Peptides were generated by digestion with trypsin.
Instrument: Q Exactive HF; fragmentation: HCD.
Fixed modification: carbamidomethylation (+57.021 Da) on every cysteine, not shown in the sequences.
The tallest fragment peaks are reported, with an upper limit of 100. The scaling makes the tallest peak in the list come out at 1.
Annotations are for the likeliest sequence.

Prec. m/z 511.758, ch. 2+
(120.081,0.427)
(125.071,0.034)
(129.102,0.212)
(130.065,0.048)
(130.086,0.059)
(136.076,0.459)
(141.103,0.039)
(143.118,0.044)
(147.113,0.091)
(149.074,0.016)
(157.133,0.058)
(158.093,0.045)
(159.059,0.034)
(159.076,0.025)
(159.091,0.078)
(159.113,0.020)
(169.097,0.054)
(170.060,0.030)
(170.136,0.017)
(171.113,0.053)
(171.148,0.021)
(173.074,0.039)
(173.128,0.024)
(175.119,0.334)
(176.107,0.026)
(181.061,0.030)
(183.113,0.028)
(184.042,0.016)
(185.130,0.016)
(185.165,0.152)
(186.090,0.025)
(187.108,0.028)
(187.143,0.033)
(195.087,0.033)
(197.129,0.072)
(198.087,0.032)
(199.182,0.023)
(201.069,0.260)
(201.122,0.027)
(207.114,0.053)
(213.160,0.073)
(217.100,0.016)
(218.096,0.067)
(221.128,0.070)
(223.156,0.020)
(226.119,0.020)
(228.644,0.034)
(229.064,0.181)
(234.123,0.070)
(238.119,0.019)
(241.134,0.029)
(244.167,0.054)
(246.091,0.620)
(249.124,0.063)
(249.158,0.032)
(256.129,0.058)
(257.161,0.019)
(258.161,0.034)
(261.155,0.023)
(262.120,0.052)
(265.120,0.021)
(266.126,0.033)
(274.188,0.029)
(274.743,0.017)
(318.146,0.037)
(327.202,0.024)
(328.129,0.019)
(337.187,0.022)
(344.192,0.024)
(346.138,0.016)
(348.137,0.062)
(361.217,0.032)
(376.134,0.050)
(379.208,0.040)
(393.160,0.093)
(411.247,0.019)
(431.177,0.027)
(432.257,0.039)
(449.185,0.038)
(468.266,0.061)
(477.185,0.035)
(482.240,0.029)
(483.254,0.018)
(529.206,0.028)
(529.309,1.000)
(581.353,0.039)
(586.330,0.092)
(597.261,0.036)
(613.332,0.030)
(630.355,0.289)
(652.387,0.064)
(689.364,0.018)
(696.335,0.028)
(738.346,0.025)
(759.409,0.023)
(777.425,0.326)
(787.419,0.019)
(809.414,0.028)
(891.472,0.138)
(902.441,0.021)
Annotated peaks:
175.119 → y1
274.188 → y2
361.217 → y3
432.257 → y4
529.309 → y5
630.355 → y6
777.425 → y7
891.472 → y8
246.091 → b2
393.160 → b3
158.093 → y1-NH3
257.161 → y2-NH3
344.192 → y3-NH3
613.332 → y6-NH3
759.409 → y7-H2O
229.064 → b2-NH3
376.134 → b3-NH3
477.185 → b4-NH3
218.096 → a2
141.103 → internal-PA-CO
159.076 → internal-AS
159.113 → internal-SV-CO
169.097 → internal-PA
187.108 → internal-SV
221.128 → internal-FT-CO
234.123 → internal-NF-CO
238.119 → internal-PAS-H2O
249.124 → internal-FT
256.129 → internal-PAS
262.120 → internal-NF
120.081 → immonium F
Matches:
- MNFTPASVR [99%]
Molecular formula: C44H71N13O13S; Monoisotopic mass: 1021.5015 Da; Bond coverage: 8 of 8